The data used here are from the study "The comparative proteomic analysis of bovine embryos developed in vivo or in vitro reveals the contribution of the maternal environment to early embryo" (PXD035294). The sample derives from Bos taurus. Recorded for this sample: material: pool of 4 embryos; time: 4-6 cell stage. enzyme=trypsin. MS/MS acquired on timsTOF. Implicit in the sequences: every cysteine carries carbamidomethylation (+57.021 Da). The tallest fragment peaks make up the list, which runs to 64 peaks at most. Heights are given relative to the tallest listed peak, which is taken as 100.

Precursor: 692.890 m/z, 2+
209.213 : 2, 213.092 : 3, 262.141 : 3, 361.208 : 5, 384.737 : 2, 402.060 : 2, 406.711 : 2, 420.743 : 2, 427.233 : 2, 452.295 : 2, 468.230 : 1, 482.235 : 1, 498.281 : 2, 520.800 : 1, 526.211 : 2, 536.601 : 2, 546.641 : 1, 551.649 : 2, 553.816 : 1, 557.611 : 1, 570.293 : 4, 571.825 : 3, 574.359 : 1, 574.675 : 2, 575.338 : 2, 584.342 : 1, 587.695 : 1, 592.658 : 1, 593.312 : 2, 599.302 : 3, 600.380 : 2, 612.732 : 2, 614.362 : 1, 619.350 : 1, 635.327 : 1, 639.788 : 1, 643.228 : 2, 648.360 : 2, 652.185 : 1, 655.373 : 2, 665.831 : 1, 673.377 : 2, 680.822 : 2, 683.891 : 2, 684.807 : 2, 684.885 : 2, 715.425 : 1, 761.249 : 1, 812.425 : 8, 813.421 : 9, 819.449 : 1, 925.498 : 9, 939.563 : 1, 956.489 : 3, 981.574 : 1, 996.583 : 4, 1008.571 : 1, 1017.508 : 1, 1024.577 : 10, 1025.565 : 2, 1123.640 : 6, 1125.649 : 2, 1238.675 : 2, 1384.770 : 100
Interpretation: [+42.0106]-SLALRNDLVVDK
Probability: 0.99
Elemental formula: C60H105N17O20
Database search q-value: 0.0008
Protein: Centrin-3 (CETN3, Q0VCG7)
Organism: Bos taurus
Precursor neutral mass: 1383.765 Da
Peak assignments: 262.14 y2, 361.21 y3, 406.71 b7++, 553.82 b10-NH3++, 571.83 y10++, 683.89 precursor-H2O++, 812.43 b7, 925.50 b8, 996.58 a9, 1024.58 b9, 1123.64 b10, 1238.68 b11, 1384.77 precursor